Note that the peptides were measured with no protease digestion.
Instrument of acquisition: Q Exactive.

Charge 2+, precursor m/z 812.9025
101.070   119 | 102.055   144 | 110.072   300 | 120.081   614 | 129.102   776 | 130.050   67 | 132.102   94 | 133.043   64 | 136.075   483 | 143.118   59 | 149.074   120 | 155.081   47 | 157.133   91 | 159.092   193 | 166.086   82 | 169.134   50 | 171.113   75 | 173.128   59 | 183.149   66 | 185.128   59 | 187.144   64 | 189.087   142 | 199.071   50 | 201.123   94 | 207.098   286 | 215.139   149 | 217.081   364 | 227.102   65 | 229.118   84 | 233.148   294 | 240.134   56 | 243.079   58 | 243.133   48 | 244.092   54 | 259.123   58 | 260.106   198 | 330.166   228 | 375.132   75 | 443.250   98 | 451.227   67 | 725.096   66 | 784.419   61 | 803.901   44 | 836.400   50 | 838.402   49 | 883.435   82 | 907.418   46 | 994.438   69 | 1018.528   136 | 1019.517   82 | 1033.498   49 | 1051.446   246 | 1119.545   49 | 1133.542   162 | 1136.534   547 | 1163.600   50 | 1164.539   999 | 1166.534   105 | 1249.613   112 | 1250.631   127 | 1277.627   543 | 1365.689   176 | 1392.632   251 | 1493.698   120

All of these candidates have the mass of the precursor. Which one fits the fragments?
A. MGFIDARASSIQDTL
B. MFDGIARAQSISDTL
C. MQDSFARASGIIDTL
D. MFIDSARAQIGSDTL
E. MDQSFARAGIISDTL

Final answer: C, MQDSFARASGIIDTL.

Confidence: firm, 99%
Assigned peaks: immonium Q = 101.070, immonium F = 120.081, y1 = 132.102, int(GI-CO) = 143.118, int(GI) = 171.113, int(DT-CO) = 189.087, int(DT-H2O) = 199.071, int(ID-CO) = 201.123, y2-H2O = 215.139, int(DT) = 217.081, int(ID) = 229.118, y2 = 233.148, b2-NH3 = 243.079, int(QD) = 244.092, b2 = 260.106, y3-H2O = 330.166, b3 = 375.132, y4-H2O = 443.250, prec-H2O^2 = 803.901, b8 = 907.418, b9 = 994.438, b10 = 1051.446, b11 = 1164.539, b12 = 1277.627, y13 = 1365.689, b13 = 1392.632, b14 = 1493.698